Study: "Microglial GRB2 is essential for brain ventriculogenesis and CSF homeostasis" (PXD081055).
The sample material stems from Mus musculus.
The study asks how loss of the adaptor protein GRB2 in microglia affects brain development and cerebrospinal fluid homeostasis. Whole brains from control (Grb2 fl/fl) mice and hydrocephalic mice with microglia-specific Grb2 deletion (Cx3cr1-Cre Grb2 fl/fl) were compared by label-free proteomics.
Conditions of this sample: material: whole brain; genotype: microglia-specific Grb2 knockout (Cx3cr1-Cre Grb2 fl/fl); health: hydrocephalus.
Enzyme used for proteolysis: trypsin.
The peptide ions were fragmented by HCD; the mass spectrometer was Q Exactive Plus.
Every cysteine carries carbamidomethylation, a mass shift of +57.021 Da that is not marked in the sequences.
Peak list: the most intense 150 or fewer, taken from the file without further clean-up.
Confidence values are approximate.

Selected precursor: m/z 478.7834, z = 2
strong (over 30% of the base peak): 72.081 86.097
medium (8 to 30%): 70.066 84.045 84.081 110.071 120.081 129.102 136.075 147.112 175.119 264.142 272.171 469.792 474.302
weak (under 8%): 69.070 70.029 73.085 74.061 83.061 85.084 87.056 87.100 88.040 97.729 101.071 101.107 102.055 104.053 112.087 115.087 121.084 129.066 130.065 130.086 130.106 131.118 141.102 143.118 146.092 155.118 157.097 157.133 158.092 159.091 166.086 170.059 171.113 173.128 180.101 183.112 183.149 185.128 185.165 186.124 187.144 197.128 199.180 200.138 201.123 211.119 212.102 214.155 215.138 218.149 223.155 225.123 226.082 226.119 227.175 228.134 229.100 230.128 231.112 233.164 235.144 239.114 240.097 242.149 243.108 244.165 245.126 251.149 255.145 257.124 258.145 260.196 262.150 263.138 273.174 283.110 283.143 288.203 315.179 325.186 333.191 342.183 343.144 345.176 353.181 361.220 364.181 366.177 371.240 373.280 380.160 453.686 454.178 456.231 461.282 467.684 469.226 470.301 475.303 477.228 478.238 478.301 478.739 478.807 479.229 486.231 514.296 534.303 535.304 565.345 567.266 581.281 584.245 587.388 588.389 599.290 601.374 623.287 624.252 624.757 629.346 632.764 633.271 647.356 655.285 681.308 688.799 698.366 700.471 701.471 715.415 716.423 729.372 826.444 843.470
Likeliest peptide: IQNPMILK
How sure: 95%
Error: -0.2 ppm | Bond coverage: 6 of 7 | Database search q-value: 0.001 | Protein match: Neurobeachin (Nbea, Q9EPN1) | Protein positions: 829-836 | Organism: Mus musculus | Stretches of unproven order: P4-M5
Interpreted peaks: imm(P) 70.066; imm(Q-NH3) 84.045; imm(K-NH3) 84.081; imm(K-NH3) 13C 85.084; imm(L/I) 86.097; imm(N) 87.056; imm(L/I) 13C 87.100; imm(Q) 101.071; imm(K) 101.107; imm(M) 104.053; y1-H2O 129.102; y1-NH3 130.086; y1-H2O 13C 130.106; y1 147.112; a2 214.155; b2-NH3 225.123; b2 242.149; y2 260.196; PMI internal 342.183; NPM internal 343.144; y3 373.280; y5 601.374; y6 715.415; y6 13C 716.423; y7-NH3 826.444; y7 843.470